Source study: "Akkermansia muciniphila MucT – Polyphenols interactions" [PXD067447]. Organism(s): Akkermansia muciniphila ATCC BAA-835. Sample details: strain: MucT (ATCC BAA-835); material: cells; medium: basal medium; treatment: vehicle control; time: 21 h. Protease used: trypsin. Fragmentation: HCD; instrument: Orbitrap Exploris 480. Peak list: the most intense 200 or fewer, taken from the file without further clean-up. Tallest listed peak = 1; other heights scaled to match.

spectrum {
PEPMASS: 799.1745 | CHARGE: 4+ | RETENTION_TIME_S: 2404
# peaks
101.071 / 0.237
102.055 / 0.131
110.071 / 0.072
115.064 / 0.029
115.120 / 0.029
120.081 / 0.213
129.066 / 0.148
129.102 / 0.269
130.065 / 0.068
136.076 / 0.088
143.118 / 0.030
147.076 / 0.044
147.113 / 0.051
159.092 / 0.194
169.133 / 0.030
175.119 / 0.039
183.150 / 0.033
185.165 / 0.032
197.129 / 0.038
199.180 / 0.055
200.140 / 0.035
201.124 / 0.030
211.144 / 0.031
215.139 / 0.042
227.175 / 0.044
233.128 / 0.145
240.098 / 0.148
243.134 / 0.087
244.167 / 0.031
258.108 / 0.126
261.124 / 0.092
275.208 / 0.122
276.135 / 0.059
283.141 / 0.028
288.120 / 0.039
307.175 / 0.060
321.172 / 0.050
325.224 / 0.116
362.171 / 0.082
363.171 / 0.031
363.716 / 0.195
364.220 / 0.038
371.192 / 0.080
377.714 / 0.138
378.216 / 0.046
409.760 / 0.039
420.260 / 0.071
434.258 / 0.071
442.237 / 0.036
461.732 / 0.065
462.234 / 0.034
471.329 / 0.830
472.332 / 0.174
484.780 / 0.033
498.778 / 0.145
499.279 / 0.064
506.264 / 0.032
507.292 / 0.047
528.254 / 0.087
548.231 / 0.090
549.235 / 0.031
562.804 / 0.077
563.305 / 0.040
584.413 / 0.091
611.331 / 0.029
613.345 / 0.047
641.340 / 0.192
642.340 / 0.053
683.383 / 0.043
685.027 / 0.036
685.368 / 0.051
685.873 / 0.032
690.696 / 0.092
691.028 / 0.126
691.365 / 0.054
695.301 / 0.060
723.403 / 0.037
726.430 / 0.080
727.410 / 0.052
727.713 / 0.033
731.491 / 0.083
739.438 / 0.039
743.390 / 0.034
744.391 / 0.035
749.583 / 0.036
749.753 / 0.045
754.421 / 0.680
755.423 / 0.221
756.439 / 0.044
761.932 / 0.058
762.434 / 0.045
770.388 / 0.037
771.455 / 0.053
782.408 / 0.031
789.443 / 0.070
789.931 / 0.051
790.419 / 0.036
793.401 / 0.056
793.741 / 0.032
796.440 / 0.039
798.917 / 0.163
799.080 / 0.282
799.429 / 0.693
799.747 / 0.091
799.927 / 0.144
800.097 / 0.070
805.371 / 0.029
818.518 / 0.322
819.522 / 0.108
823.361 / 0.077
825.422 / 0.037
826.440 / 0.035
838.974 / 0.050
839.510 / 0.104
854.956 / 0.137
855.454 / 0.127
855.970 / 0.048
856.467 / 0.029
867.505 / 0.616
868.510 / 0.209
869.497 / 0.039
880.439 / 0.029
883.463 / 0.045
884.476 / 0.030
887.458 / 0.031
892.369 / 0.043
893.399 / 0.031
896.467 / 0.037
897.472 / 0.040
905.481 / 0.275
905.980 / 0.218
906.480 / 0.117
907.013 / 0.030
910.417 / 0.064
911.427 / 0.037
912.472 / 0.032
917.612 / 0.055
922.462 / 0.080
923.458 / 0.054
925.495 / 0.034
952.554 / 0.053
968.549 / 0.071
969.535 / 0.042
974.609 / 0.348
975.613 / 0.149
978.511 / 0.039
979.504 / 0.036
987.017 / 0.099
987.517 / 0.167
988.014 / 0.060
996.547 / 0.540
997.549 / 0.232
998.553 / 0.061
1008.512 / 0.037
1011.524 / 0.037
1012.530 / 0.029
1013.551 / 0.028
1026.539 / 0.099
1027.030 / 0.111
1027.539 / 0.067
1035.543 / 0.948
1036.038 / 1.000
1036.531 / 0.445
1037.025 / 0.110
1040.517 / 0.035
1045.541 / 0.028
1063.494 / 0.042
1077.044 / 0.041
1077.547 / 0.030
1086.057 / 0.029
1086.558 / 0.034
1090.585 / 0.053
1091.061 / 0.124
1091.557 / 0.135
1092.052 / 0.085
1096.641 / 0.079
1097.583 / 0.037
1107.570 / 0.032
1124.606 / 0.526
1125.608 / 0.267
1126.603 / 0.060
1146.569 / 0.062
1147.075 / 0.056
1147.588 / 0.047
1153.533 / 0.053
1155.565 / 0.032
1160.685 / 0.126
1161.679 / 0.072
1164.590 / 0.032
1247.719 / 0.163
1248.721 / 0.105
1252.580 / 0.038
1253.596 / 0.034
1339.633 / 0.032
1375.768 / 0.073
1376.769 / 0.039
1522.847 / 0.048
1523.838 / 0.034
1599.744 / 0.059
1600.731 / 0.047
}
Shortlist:
1) AGENRILIEQPYTGEFQSWGVSFIPVKK - 99%
PTMs: none
Formula: C148H225N37O42
Precursor error: +2.5 ppm
Bond coverage: 22 of 27
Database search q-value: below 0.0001
Measured neutral mass: 3192.669 Da
Order not fixed by the main ion series: A1-G2, N4-R5, G20-V21, S22-F23, P25-V26
Ions assigned:
101.071,a2
102.055,immonium E
120.081,immonium F
129.066,b2
129.102,y1-H2O
136.076,immonium Y
147.113,y1
159.092,immonium W
169.133,int(PV-CO)
183.150,int(IP-CO)
197.129,int(PV)
199.180,int(IL-CO)
211.144,int(IP)
215.139,int(IE-CO)
227.175,int(IL)
233.128,int(PY-CO)
240.098,b3-H2O
243.134,int(IE)
258.108,b3
261.124,int(PY)
275.208,y2
276.135,int(FQ)
288.120,int(TGE)
321.172,b6(2+)
325.224,int(PVK)
362.171,int(PYT)
363.171,int(PYT)+i
371.192,int(IEQ)
377.714,b7(2+)
378.216,b7(2+)+i
409.760,y7(2+)
434.258,b8(2+)
471.329,y4
472.332,y4+i
498.778,b9(2+)
499.279,b9(2+)+i
528.254,b5
548.231,int(PYTGE)
549.235,int(PYTGE)+i
562.804,b10(2+)
563.305,b10(2+)+i
584.413,y5
611.331,b11(2+)
613.345,a6
641.340,b6
642.340,b6+i
690.696,y18(3+)
691.028,y18(3+)+i
691.365,y18(3+)+2i
695.301,int(PYTGEF)
726.430,a7
743.390,b13(2+)
754.421,b7
755.423,b7+i
761.932,y13(2+)
762.434,y13(2+)+i
818.518,y7
819.522,y7+i
826.440,y14(2+)
839.510,a8
854.956,y15(2+)
855.454,y15(2+)+i
867.505,b8
868.510,b8+i
896.467,y16-H2O(2+)
905.481,y16(2+)
905.980,y16(2+)+i
906.480,y16(2+)+2i
968.549,a9
974.609,y9
975.613,y9+i
987.017,y17(2+)
987.517,y17(2+)+i
988.014,y17(2+)+2i
996.547,b9
997.549,b9+i
998.553,b9+2i
1026.539,y18-H2O(2+)
1035.543,y18(2+)
1036.038,y18(2+)+i
1036.531,y18(2+)+2i
1037.025,y18(2+)+3i
1091.061,y19-NH3(2+)
1091.557,y19-NH3(2+)+i
1092.052,y19-NH3(2+)+2i
1107.570,b10-NH3
1124.606,b10
1125.608,b10+i
1126.603,b10+2i
1155.565,y20-NH3(2+)
1160.685,y10
1161.679,y10+i
1247.719,y11
1248.721,y11+i
1375.768,y12
1376.769,y12+i
1522.847,y13
1523.838,y13+i